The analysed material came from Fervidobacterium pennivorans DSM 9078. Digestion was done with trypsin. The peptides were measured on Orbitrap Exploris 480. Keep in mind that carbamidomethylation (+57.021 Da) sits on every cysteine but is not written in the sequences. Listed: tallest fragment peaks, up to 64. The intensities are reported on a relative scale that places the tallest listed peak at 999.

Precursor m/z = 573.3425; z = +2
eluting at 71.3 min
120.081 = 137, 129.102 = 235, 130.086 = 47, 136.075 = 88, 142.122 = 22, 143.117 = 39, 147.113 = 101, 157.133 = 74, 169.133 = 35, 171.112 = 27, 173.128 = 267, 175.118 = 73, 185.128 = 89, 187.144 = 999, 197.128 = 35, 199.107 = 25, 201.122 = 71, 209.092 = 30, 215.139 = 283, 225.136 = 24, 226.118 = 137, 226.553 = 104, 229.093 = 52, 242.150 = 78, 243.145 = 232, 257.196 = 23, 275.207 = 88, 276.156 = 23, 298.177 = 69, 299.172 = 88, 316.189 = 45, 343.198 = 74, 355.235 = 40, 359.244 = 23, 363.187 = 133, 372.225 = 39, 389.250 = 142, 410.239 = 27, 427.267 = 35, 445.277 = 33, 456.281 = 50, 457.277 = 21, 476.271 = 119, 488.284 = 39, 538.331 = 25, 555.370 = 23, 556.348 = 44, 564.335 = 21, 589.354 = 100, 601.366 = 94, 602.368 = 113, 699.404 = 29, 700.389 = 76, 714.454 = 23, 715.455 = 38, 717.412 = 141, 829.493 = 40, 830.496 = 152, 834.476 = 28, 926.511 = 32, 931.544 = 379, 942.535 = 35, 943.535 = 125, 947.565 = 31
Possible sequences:
1. TLTLQILSEK | 99%
Modifications: none; Elemental formula: C51H92N12O17; Theoretical neutral mass: 1144.6703 Da; Error: +0.1 ppm; Share of listed intensity explained: 54%; Protein match: Thioredoxin reductase (Ferpe_0870, H9UBU1); Organism: Fervidobacterium pennivorans; Neutral mass: 1144.670 Da
Fragment matches: y1 (147.113) | y2 (276.156) | y3 (363.187) | y4 (476.271) | y5 (589.354) | y6 (717.412) | y7 (830.496) | y8 (931.544) | b2 (215.139) | b3 (316.189) | y1-H2O (129.102) | y1-NH3 (130.086) | y6-H2O (699.404) | y6-NH3 (700.389) | b2-H2O (197.128) | b3-H2O (298.177) | a2 (187.144) | parent-H2O++ (564.335) | internal-LQ (242.150) | internal-TLQ (343.198) | internal-LQI (355.235) | internal-LTLQ (456.281)
Probably co-isolated: SINNILEIAR, charge 2, m/z 571.83; its peaks: y1 (175.118) | b2 (201.122) | y4 (488.284) | y5 (601.366) | y6 (714.454) | y8 (942.535)